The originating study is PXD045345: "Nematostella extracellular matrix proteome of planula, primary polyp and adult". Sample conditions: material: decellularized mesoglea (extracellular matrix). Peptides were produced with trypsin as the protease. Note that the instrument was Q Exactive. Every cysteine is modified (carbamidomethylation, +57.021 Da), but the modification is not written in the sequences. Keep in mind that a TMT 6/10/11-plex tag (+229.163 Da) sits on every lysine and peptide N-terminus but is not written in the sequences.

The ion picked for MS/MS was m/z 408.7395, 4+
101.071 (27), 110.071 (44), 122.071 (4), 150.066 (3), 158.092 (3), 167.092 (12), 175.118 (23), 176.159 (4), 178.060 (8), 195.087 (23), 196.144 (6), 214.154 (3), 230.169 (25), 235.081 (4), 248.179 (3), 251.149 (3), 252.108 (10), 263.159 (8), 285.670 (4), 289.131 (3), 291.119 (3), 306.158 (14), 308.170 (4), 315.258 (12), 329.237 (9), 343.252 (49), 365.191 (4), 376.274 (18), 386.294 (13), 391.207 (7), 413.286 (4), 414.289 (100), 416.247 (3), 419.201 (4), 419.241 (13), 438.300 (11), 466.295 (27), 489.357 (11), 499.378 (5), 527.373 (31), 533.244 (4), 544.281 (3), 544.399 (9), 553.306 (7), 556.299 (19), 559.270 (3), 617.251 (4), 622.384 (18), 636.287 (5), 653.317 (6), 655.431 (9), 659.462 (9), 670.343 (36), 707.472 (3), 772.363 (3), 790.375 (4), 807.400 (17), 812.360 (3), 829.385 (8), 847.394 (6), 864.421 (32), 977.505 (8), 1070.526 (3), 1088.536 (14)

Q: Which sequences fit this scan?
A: LALQIGHNHLMR [0.99]

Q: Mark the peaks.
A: y(1)+ = 175.118, y(2)+ = 306.158, y(3)+ = 419.241, y(4)+ = 556.299, y(5)+ = 670.343, y(6)+ = 807.400, y(7)+ = 864.421, y(8)+ = 977.505, b(1)+ = 343.252, b(2)+ = 414.289, b(3)+ = 527.373, b(4)+ = 655.431, y(1)-NH3+ = 158.092, y(2)-NH3+ = 289.131, y(5)-NH3+ = 653.317, y(6)-NH3+ = 790.375, y(7)-NH3+ = 847.394, y(9)-NH3+ = 1088.536, a(1)+ = 315.258, a(2)+ = 386.294, a(3)+ = 499.378, int. GH-CO = 167.092, int. GH = 195.087, int. HL = 251.149, int. HN = 252.108, int. IGH = 308.170, int. NHL = 365.191, immonium Q = 101.071, immonium H = 110.071, cleaved tag = 230.169

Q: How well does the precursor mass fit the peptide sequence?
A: The theoretical value, m/z 408.7396, yields a relative error of -0.2 ppm.

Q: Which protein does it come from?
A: Gelsolin-like domain-containing protein (NEMVEDRAFT_v1g158484, A7RGV0), residues 334 to 345.

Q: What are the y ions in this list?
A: y1, y2, y3, y4, y5, y6, y7 and y8.

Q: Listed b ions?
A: b1, b2, b3 and b4.